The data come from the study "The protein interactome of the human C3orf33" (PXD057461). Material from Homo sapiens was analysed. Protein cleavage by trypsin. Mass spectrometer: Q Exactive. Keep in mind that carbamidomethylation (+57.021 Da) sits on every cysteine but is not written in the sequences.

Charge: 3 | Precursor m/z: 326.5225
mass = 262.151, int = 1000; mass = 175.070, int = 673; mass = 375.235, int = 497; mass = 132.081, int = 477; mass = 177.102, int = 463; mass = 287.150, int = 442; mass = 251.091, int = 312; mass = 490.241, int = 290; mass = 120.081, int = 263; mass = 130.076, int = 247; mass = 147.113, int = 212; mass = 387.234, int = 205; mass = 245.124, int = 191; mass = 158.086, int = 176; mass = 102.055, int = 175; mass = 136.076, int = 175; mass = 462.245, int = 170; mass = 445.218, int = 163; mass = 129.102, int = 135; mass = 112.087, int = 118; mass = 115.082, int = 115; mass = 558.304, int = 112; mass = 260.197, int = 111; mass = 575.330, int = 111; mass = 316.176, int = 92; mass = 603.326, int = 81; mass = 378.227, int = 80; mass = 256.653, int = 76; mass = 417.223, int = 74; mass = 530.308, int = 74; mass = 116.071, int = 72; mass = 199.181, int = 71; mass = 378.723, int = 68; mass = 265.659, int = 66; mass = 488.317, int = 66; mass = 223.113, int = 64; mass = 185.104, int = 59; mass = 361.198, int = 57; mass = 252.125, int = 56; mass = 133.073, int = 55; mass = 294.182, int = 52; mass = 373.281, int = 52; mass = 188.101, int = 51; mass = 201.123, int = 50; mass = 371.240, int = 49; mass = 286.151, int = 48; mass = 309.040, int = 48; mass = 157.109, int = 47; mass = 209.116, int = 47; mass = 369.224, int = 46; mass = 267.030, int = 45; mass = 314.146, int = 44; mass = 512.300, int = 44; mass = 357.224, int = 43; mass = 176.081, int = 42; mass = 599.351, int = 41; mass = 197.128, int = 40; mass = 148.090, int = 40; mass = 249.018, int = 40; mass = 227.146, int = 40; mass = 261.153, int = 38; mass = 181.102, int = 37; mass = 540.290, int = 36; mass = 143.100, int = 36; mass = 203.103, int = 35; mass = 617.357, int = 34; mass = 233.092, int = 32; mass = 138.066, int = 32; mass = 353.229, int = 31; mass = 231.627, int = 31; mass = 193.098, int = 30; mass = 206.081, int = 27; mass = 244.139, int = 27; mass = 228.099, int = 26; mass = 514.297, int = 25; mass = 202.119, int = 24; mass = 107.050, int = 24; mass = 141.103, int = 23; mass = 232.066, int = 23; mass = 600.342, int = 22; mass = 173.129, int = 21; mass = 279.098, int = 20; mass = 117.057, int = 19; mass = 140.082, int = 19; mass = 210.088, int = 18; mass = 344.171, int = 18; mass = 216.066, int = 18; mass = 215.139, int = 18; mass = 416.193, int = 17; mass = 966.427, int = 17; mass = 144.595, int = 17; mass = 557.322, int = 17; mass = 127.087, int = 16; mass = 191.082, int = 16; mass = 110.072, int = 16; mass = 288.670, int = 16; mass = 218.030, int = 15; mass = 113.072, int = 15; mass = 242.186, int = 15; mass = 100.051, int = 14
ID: RFGEISLR, probability 0.50; RFGEILSR, probability 0.30
The order of two neighbouring residues is in doubt.
Ions assigned (first sequence): 102.06 [Imm-E], 112.09 [Imm-R-NH3], 120.08 [Imm-F], 157.11 [y1-H2O], 181.10 [b3 2+], 287.15 [b2-NH3], 344.17 [b3-NH3], 357.22 [y3-H2O], 361.20 [b3], 375.24 [y3], 462.25 [a4], 488.32 [y4], 490.24 [b4], 575.33 [a5], 599.35 [y5-H2O], 600.34 [y5-NH3], 603.33 [b5], 617.36 [y5]